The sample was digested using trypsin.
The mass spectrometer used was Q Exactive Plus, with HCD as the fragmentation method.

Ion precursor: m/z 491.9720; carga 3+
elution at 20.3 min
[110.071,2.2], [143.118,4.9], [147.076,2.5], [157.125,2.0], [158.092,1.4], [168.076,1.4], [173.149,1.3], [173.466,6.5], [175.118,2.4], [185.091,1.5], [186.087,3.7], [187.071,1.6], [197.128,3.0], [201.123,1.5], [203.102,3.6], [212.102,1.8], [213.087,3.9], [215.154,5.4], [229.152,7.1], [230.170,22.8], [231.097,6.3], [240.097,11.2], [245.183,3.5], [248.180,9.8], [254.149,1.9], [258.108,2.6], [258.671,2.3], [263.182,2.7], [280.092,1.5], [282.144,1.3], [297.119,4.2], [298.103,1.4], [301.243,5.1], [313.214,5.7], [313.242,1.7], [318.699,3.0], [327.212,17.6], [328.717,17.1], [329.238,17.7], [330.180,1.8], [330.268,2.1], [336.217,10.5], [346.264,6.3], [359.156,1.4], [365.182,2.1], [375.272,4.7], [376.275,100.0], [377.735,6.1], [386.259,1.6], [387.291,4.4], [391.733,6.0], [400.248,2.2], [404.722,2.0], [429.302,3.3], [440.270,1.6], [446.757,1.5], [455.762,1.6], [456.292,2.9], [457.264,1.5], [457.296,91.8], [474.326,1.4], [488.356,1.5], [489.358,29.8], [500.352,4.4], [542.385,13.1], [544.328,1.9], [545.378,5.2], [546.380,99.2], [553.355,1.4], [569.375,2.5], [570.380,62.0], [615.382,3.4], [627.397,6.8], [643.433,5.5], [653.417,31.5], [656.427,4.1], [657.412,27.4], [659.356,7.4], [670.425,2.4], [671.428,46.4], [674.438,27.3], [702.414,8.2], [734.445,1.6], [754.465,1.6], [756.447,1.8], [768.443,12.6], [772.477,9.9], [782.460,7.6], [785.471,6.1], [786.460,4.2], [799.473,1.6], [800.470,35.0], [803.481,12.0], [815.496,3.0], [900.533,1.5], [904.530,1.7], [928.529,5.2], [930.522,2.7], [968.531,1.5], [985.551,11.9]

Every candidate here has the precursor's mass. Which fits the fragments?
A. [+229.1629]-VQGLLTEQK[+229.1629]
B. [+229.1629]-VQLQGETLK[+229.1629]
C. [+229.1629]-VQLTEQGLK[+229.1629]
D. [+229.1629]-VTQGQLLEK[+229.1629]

Candidate C: [+229.1629]-VQLTEQGLK[+229.1629]. Per candidate, the matched b and y ions number 4 for A, 8 for B, 14 for C and 2 for D.

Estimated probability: 99%
Ions assigned: 376.275 = y1, 546.380 = y3, 457.296 = b2, 570.380 = b3, 671.428 = b4, 800.470 = b5, 653.417 = b4-H2O, 489.358 = y2, 657.412 = y4-NH3, 674.438 = y4, 230.170 = tag ion, 329.238 = b1, 542.385 = a3, 803.481 = y5, 985.551 = b7, 240.097 = int EQ-H2O, 772.477 = a5, 782.460 = b5-H2O, 231.097 = int TE, 785.471 = y5-H2O, 643.433 = a4, 928.529 = b6, 301.243 = a1, 786.460 = y5-NH3, 656.427 = y4-H2O, 213.087 = int TE-H2O, 186.087 = int QG, 203.102 = int TE-CO, 245.183 = y2²⁺, 429.302 = a2, 258.108 = int EQ, 904.530 = y6, 440.270 = b2-NH3, 900.533 = a6, 968.531 = b7-NH3, 553.355 = b3-NH3, 359.156 = int TEQ, 158.092 = int QG-CO